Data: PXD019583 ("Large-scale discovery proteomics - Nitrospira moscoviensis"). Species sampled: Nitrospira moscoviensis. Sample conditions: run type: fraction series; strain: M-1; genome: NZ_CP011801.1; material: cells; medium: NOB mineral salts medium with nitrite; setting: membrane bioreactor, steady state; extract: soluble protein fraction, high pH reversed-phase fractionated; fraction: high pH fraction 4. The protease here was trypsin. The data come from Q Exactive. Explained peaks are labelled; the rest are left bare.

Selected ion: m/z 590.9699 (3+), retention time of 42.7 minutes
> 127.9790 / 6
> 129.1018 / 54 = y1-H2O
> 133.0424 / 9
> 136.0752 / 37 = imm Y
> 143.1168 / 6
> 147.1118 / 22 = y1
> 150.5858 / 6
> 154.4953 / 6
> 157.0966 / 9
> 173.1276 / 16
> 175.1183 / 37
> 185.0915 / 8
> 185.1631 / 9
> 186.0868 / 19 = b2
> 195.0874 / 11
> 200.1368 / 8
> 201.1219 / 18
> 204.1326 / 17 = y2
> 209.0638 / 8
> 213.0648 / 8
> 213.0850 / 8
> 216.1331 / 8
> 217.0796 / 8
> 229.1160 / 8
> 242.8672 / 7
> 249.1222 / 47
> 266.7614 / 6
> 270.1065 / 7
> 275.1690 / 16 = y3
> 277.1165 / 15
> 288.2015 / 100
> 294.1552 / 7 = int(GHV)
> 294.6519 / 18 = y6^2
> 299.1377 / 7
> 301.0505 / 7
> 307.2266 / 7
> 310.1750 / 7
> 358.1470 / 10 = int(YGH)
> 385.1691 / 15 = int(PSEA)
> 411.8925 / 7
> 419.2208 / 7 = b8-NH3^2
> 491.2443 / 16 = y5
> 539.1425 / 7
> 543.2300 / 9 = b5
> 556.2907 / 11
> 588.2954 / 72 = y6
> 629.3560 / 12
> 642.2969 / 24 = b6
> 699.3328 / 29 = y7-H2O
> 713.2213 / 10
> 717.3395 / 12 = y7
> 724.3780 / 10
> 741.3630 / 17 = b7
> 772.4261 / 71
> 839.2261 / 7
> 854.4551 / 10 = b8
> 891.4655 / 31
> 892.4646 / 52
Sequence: GQYGHVVLTVEPSEAGK (prob. 99%)
Elemental formula: C78H123N21O26; Theoretical neutral mass: 1769.8948 Da; Precursor mass error: -3.9 ppm; Explained intensity: 40%; Bonds covered: 11 of 16; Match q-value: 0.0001; From protein: Elongation factor G (fusA, A0A0K2G9I2); Protein positions: 504-520; Species: Nitrospira moscoviensis; Order taken from the database: G1-Q2, Y3-H5, T9-V10, S13-E14